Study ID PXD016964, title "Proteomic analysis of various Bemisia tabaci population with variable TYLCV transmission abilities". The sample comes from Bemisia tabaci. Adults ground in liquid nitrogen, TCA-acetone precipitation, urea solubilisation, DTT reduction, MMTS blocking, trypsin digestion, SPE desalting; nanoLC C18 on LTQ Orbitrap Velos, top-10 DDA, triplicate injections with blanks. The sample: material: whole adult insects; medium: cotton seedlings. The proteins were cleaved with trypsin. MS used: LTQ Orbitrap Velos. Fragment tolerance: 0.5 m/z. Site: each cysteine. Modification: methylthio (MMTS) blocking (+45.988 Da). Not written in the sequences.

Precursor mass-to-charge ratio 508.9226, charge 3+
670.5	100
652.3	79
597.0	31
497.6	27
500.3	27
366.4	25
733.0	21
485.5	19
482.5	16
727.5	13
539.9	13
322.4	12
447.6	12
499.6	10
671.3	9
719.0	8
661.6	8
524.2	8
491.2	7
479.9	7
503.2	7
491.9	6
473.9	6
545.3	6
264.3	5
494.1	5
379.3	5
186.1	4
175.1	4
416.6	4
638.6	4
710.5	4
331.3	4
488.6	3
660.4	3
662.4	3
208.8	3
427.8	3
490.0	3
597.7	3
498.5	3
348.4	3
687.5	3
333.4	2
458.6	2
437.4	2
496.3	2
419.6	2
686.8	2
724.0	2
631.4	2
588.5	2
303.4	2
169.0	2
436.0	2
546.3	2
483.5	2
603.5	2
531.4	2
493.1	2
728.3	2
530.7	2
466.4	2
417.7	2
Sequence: ANFNDRFDEIKR - 0.99
Molecular formula: C66H101N21O21
Calculated mass: 1523.7481 Da
Share of listed intensity explained: 39%
Measured neutral mass: 1523.746 Da
Residues the ladder does not order: R6-F7, E9-K11
Ions assigned:
  175.1 y1
  545.3 y4
  660.4 y5
  482.5 y7^2+
  539.9 y8^2+
  597.0 y9^2+
  670.5 y10^2+
  447.6 y10^3+
  727.5 y11^2+
  485.5 y11^3+
  186.1 b2
  661.6 y10-H2O^2+
  546.3 y4 13C